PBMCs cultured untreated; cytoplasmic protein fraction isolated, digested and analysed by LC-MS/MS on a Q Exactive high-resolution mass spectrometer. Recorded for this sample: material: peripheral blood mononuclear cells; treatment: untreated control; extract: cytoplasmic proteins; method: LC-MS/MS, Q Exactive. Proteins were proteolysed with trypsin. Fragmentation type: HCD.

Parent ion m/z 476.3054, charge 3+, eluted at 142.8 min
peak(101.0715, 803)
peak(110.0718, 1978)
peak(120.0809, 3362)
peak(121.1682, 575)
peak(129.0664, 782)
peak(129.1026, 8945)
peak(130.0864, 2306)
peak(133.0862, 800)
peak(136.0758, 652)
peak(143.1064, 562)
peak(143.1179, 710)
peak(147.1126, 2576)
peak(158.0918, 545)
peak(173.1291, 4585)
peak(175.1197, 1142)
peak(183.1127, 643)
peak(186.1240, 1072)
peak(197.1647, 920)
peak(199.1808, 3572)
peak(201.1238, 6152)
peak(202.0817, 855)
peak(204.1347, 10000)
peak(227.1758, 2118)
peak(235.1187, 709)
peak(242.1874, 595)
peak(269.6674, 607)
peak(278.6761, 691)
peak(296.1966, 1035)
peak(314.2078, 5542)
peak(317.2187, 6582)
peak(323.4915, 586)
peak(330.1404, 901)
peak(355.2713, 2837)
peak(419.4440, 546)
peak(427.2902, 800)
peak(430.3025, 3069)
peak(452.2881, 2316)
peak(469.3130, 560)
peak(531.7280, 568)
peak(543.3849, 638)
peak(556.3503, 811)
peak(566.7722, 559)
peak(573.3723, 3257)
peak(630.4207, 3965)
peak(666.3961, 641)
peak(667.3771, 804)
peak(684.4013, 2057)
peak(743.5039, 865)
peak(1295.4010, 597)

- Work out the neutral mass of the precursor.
  The m/z less the proton mass (1.00728), all multiplied by 3, is 1425.894 Da.

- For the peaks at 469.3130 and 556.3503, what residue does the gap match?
  The peaks are 87.0373 apart, matching serine (S) with residue mass 87.0320.

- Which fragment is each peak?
  Imm-Q: 101.0715
y1-H2O: 129.1026
y1-NH3: 130.0864
y1: 147.1126
internal-IS-CO: 173.1291
internal-IS-H2O: 183.1127
y2-H2O: 186.1240
internal-LI-CO: 199.1808
internal-IS: 201.1238
internal-NS: 202.0817
y2: 204.1347
internal-LI: 227.1758
b2: 242.1874
b5-H2O(2+): 269.6674
b5(2+): 278.6761
internal-ISL-H2O: 296.1966
internal-ISL: 314.2078
y3: 317.2187
internal-NSQ: 330.1404
b3: 355.2713
internal-ISLL: 427.2902
y4: 430.3025
b4-NH3: 452.2881
b4: 469.3130
y5: 543.3849
b5: 556.3503
y6: 630.4207
b6-H2O: 666.3961
b6-NH3: 667.3771
b6: 684.4013
y7: 743.5039

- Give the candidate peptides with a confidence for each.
  KLINSQISLLIGK
How sure: 99%

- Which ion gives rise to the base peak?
  The peak at m/z 204.1347 is the ion y2, which here means the last 2 residues (GK), charge 1+.

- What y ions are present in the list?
  y1, y2, y3, y4, y5, y6 and y7.

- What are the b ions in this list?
  b2, b3, b4, b5 and b6.